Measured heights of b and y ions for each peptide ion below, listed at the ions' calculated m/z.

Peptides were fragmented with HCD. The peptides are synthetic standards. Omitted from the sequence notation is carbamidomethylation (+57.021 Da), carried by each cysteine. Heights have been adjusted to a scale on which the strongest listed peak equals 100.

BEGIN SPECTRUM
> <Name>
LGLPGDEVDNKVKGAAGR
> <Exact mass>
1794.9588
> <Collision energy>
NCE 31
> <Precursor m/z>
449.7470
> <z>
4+
504.930; 100 <y15^3+> / 508.286; 73 <y10^2+> / 431.236; 48 <y5>
708.365; 43 <y14^2+> / 557.820; 42 <y11^2+> / 450.772; 27 <y9^2+>
679.855; 18 <y13^2+> / 756.892; 17 <y15^2+> / 622.341; 16 <y12^2+>
171.113; 14 <b2> / 303.178; 12 <y3> / 553.298; 11 <b6>
682.341; 10 <b7> / 175.119; 8 <y1> / 284.197; 8 <b3>
374.215; 5 <y4> / 438.271; 5 <b5> / 559.331; 5 <y6>
232.140; 4 <y2> / 415.230; 3 <y12^3+> / 1015.564; 3 <y10>
280.169; 2 <y6^2+> / 542.625; 2 <y16^3+> / 900.537; 2 <y9>
END SPECTRUM

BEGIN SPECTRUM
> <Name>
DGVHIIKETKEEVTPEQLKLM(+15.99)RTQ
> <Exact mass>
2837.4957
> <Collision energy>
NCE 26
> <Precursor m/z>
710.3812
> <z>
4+
147.076; 100 <y1> / 859.443; 60 <y14^2+> / 561.319; 40 <b10^2+>
630.342; 40 <y10^2+> / 649.679; 40 <y16^3+> / 680.866; 40 <y11^2+>
690.362; 40 <b12^2+> / 730.401; 40 <y12^2+> / 409.183; 20 <b4>
625.841; 20 <b11^2+> / 664.345; 20 <y5> / 773.086; 20 <y19^3+>
810.781; 20 <y20^3+> / 856.467; 20 <y21^3+>
END SPECTRUM

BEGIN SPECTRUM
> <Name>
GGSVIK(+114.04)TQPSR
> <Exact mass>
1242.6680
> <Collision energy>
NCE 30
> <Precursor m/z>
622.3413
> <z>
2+
830.448; 100 <y6> / 588.310; 81 <y5> / 943.532; 66 <y7>
359.204; 57 <y3> / 472.270; 38 <y7^2+> / 301.151; 31 <b4>
565.320; 31 <y9^2+> / 487.262; 22 <y4> / 656.373; 15 <b6>
202.082; 11 <b3> / 414.235; 9 <b5> / 415.728; 9 <y6^2+>
521.804; 8 <y8^2+> / 885.479; 8 <b8> / 175.119; 7 <y1>
757.420; 7 <b7> / 593.831; 5 <y10^2+> / 1042.600; 5 <y8>
262.151; 2 <y2> / 115.050; 1 <b2> / 1129.632; 1 <y9>
END SPECTRUM

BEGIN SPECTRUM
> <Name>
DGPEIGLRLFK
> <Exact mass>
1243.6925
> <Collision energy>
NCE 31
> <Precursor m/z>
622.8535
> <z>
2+
733.472; 100 <y6> / 565.340; 60 <y10^2+> / 536.829; 50 <y9^2+>
846.556; 46 <y7> / 399.151; 27 <b4> / 975.599; 18 <y8>
147.113; 11 <y1> / 270.108; 10 <b3> / 1098.594; 10 <b10>
676.450; 9 <y5> / 294.181; 8 <y2> / 563.366; 7 <y4>
951.526; 7 <b9> / 512.235; 6 <b5> / 838.442; 6 <b8>
1072.651; 4 <y9> / 419.725; 3 <b8^2+> / 423.782; 3 <y7^2+>
407.265; 2 <y3> / 488.303; 1 <y8^2+>
END SPECTRUM

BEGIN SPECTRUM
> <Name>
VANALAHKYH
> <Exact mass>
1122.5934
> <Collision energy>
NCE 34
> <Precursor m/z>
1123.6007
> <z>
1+
805.468; 100 <b8> / 584.294; 55 <y4> / 677.373; 51 <b7>
319.140; 46 <y2> / 968.531; 45 <b9> / 447.235; 41 <y3>
356.193; 39 <b4> / 285.156; 33 <b3> / 156.077; 29 <y1>
540.314; 29 <b6> / 655.331; 29 <y5> / 469.277; 27 <b5>
END SPECTRUM

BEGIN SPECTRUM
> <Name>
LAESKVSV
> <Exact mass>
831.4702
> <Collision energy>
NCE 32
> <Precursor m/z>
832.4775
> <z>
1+
628.366; 100 <b6> / 529.298; 43 <b5> / 401.203; 38 <b4>
185.128; 31 <b2> / 314.171; 27 <b3> / 715.398; 23 <b7>
432.282; 17 <y4> / 519.314; 14 <y5> / 648.356; 5 <y6>
719.393; 3 <y7>
END SPECTRUM

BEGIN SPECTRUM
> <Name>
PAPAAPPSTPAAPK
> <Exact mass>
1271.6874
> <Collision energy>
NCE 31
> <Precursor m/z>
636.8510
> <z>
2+
865.478; 100 <y9> / 433.243; 65 <y9^2+> / 552.806; 42 <y12^2+>
169.097; 40 <b2> / 408.224; 27 <b5> / 337.187; 21 <b4>
768.425; 20 <y8> / 244.166; 15 <y2> / 936.515; 15 <y10>
483.293; 9 <y5> / 1104.605; 9 <y12> / 1007.552; 7 <y11>
266.150; 6 <b3> / 468.761; 6 <y10^2+> / 147.113; 4 <y1>
384.716; 3 <y8^2+> / 588.325; 3 <y13^2+> / 315.203; 2 <y3>
505.277; 2 <b6> / 671.372; 2 <y7> / 1029.536; 2 <b12>
584.340; 1 <y6> / 790.409; 1 <b9> / 1175.642; 1 <y13>
END SPECTRUM

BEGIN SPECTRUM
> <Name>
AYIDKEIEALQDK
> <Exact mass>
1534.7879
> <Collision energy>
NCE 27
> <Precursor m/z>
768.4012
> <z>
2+
235.108; 100 <b2> / 651.351; 88 <y11^2+> / 945.489; 62 <y8>
1188.611; 52 <y10> / 816.446; 47 <y7> / 574.320; 45 <y5>
262.140; 44 <y2> / 703.362; 44 <y6> / 594.809; 42 <y10^2+>
720.356; 32 <b6> / 390.198; 31 <y3> / 537.295; 31 <y9^2+>
732.883; 28 <y12^2+> / 1073.584; 28 <y9> / 503.282; 25 <y4>
463.219; 23 <b4> / 147.113; 22 <y1> / 833.440; 19 <b7>
1301.695; 19 <y11> / 348.192; 18 <b3> / 1033.520; 16 <b9>
962.483; 15 <b8> / 1146.604; 15 <b10> / 1389.690; 10 <b12>
591.314; 9 <b5> / 1274.663; 8 <b11> / 517.264; 3 <b9^2+>
END SPECTRUM

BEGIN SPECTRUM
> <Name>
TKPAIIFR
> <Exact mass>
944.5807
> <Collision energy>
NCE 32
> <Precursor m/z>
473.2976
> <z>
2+
716.445; 100 <y6> / 358.726; 16 <y6^2+> / 619.393; 13 <y5>
230.150; 10 <b2> / 548.355; 10 <y4> / 175.119; 6 <y1>
435.271; 5 <y3> / 322.187; 2 <y2> / 422.774; 1 <y7^2+>
END SPECTRUM

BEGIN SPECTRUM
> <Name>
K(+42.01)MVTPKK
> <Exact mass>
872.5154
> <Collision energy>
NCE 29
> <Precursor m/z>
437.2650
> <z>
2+
372.261; 100 <y3> / 572.377; 96 <y5> / 703.417; 65 <y6>
302.153; 63 <b2> / 147.113; 60 <y1> / 473.308; 53 <y4>
401.222; 33 <b3> / 502.269; 21 <b4> / 275.208; 18 <y2>
727.417; 3 <b6>
END SPECTRUM

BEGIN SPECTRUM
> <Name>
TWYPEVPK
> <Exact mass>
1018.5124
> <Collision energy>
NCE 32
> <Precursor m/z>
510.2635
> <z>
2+
732.393; 100 <y6> / 288.134; 85 <b2> / 569.329; 71 <y5>
244.166; 62 <y2> / 343.234; 14 <y3> / 472.277; 5 <y4>
147.113; 4 <y1> / 918.472; 4 <y7> / 285.168; 3 <y5^2+>
366.700; 3 <y6^2+>
END SPECTRUM

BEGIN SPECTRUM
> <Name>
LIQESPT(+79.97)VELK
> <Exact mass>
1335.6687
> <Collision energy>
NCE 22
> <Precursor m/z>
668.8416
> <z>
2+
555.758; 100 <y9^2+> / 853.407; 36 <y7> / 227.175; 29 <b2>
766.375; 27 <y6> / 982.449; 27 <y8> / 355.234; 26 <b3>
1110.508; 18 <y9> / 484.277; 17 <b4> / 571.309; 14 <b5>
612.300; 14 <y10^2+> / 389.239; 11 <y3> / 260.197; 8 <y2>
147.113; 5 <y1> / 383.691; 4 <y6^2+> / 488.308; 3 <y4>
1077.486; 3 <b9> / 427.207; 2 <y7^2+> / 948.444; 2 <b8>
1190.570; 2 <b10>
END SPECTRUM